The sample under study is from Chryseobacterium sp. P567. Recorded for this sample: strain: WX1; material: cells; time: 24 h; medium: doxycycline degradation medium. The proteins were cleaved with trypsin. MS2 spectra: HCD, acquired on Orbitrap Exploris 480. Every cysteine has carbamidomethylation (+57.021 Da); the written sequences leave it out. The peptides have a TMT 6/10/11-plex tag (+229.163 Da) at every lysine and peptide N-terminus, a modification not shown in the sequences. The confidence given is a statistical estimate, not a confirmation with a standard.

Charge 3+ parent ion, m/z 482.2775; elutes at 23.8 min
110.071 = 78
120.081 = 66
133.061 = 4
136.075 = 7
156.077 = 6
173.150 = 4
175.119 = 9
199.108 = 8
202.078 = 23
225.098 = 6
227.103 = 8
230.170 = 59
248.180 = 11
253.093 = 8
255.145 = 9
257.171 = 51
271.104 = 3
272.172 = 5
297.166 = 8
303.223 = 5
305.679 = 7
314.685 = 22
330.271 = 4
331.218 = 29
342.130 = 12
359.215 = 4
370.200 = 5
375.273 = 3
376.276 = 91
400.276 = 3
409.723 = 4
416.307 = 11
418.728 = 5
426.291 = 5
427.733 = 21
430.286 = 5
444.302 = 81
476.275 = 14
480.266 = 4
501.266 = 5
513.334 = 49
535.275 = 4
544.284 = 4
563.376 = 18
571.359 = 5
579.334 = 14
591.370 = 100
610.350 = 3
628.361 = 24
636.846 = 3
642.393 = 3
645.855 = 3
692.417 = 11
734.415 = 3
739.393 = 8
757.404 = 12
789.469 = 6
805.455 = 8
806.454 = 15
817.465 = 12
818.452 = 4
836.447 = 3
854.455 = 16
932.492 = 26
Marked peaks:
376.28	y1 +K
513.33	y2 +H
257.17	y2^2
628.36	y3 +D
314.69	y3^2
757.40	y4 +E
854.46	y5 +P
427.73	y5^2
501.27	y6^2 +F
331.22	b1 +T
444.30	b2 +I
591.37	b3 +F
817.47	b5 +PE
932.49	b6 +D
535.28	b7^2 +H
610.35	y3-18
305.68	y3-18^2
739.39	y4-18
370.20	y4-18^2
836.45	y5-18
418.73	y5-18^2
426.29	b2-18
303.22	a1
416.31	a2
563.38	a3
789.47	a5
476.28	parent-18^3
199.11	internal-PE-28
225.10	internal-DH-28
227.10	internal-PE
253.09	internal-DH
342.13	internal-PED
110.07	imm(H)
120.08	imm(F)
230.17	cleaved tag
Top hit: TIFPEDHK
Est. probability: 99%
Not ruled out: none
Elemental formula: C61[13C]8H107N13[15N]2O18 | Calculated monoisotopic mass: 1443.8128 Da | Mass error: -1.4 ppm | Matched intensity: 82% | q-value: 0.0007 | Precursor neutral mass: 1443.811 Da | Termini: one end was not made by the enzyme | Residues whose order the peaks leave open: none